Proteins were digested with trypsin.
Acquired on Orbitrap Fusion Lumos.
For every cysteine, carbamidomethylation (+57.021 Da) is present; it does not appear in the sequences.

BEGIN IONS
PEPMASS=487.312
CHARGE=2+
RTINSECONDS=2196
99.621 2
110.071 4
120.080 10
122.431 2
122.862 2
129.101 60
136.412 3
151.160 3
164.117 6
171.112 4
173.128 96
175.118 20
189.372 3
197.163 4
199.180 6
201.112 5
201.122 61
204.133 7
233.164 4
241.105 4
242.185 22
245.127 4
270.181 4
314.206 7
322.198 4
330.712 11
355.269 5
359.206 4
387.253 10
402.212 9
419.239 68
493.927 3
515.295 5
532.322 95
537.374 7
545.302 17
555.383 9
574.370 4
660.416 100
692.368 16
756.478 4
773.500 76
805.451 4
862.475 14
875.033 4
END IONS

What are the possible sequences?
* SLLKLPFR - confident, 99%

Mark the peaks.
y1 175.118
y3 419.239
y4 532.322
y5 660.416
y5++ 330.712
y6 773.500
y6++ 387.253
b2 201.122
b3 314.206
b5 555.383
y3-NH3 402.212
y4-NH3 515.295
y5-NH3++ 322.198
y6-NH3 756.478
b5-H2O 537.374
a2 173.128
internal-LK 242.185
internal-PF 245.127
internal-LLK 355.269
immonium F 120.080

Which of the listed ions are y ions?
y1, y3, y4, y5 and y6.

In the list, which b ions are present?
b2, b3 and b5.